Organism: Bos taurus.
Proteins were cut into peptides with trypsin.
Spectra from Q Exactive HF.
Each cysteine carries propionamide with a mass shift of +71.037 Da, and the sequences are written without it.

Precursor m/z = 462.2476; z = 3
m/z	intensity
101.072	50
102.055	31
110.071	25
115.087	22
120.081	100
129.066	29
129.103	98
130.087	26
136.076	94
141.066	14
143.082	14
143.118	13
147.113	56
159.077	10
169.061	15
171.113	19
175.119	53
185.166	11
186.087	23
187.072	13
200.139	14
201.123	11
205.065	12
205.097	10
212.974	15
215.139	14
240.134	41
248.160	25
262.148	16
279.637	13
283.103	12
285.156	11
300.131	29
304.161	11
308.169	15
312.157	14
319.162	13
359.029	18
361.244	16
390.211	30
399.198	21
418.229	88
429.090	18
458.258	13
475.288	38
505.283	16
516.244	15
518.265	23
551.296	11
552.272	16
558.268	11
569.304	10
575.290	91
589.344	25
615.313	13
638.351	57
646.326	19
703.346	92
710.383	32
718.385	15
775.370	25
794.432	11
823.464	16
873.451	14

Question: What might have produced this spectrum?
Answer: NGQVIGIGAGQQSR - 99%

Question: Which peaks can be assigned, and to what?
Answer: y7 at 703.346; y5 at 575.290; y1 at 175.119; immonium Q at 101.072; y3 at 390.211; b3 at 300.131; y4 at 518.265; int(GAG) at 186.087; b4 at 399.198; y6 at 646.326; b6-17 at 552.272; y2 at 262.148; y9 at 873.451; y5-17^2 at 279.637; b3-17 at 283.103; y5-17 at 558.268; int(GQV) at 285.156; b6-18 at 551.296; b6 at 569.304

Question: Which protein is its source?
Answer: Bifunctional purine biosynthesis protein ATIC (ATIC, Q0VCK0), residues 438 to 451.

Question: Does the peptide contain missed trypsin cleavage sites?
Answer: No site was missed.

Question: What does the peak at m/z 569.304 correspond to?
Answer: m/z 569.304 is identified as b6, representing the first 6 residues (NGQVIG), charge 1+.